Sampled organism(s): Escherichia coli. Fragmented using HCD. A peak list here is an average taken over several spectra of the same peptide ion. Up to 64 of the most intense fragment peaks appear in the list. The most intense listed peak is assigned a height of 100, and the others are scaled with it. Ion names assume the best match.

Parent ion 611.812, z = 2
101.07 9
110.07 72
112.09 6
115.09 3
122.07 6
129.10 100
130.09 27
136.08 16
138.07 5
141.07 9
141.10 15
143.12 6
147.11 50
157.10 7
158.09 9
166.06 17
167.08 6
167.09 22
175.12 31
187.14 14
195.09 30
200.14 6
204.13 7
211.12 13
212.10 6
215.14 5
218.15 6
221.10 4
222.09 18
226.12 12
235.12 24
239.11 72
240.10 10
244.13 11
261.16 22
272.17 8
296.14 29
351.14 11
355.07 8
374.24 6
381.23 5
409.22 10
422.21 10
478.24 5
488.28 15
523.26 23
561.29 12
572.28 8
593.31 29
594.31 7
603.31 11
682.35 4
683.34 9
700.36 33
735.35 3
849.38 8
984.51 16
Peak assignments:
mz,ion
110.07,immonium H
129.10,y(1)-H2O
130.09,y(1)-NH3
147.11,y(1)
167.09,internal HG-CO
195.09,internal HG
211.12,a(2)
212.10,internal NP
221.10,b(2)-H2O
239.11,b(2)
244.13,y(2)-NH3
261.16,y(2)
296.14,b(3)
374.24,y(3)
381.23,a(4)
409.22,b(4)
422.21,internal HGLN
488.28,y(4)
523.26,b(5)
561.29,y(10)^2
603.31,y(5)
683.34,y(6)-NH3
700.36,y(6)
735.35,b(7)
849.38,b(8)
984.51,y(9)
Proposed sequence: THGLNPN(deam)NLNK
Match confidence: 85%
Other candidates: THGLNPNN(deam)LNK 15%
The doubt is over which residue is modified.
Matched intensity: 65%
Cleavages seen: 10 of 10
From protein: Phosphoenolpyruvate synthase regulatory protein (ppsR, P0A8A4)
Protein positions: 115-125
Organism: Escherichia coli